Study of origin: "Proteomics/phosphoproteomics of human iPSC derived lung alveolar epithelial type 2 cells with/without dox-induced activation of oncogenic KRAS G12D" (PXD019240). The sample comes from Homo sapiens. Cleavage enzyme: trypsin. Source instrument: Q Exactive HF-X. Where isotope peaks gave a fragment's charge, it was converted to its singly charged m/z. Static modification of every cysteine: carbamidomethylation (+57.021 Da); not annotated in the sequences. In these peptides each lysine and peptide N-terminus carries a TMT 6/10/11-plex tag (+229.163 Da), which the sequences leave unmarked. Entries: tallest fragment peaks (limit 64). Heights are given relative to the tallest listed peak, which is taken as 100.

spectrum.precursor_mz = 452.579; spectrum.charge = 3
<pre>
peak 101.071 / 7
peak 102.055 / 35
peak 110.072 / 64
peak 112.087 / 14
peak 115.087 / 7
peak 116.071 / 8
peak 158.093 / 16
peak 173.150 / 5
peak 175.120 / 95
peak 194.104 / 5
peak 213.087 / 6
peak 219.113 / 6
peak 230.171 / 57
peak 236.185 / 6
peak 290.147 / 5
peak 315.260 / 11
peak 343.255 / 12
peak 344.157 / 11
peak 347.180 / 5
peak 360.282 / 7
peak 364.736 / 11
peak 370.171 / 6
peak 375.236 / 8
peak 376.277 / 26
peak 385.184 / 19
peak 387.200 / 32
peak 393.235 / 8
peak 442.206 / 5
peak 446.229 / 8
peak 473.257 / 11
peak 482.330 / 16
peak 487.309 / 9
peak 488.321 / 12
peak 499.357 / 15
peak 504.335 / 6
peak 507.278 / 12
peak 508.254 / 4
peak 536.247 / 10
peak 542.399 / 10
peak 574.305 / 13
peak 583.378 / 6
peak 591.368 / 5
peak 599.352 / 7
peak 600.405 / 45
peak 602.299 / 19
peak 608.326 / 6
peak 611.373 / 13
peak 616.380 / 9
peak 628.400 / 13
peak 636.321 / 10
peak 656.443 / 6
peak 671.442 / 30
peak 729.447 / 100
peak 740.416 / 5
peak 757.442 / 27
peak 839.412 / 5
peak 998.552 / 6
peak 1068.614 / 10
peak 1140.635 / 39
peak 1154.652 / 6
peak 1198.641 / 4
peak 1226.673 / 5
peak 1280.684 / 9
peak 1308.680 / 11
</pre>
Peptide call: YNEESQK, 90%
Modifications: only the fixed ones
Elemental formula: C53[13C]8H96N12[15N]2O20
Calculated monoisotopic mass: 1354.7134 Da
Explained intensity: 18%
Cleavages seen: 6 of 6
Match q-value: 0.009
Protein match: Integrin-linked kinase-associated serine/threonine phosphatase 2C (ILKAP, Q9H0C8)
Location: 244-250
Protein's organism: Homo sapiens
Precursor neutral mass: 1354.715 Da
Order not shown by the fragments: none
What each peak is:
101.071 → imm. Q
102.055 → imm. E
230.171 → intact tag
376.277 → y1
393.235 → b1
487.309 → y2-NH3
504.335 → y2
507.278 → b2
591.368 → y3
608.326 → a3
636.321 → b3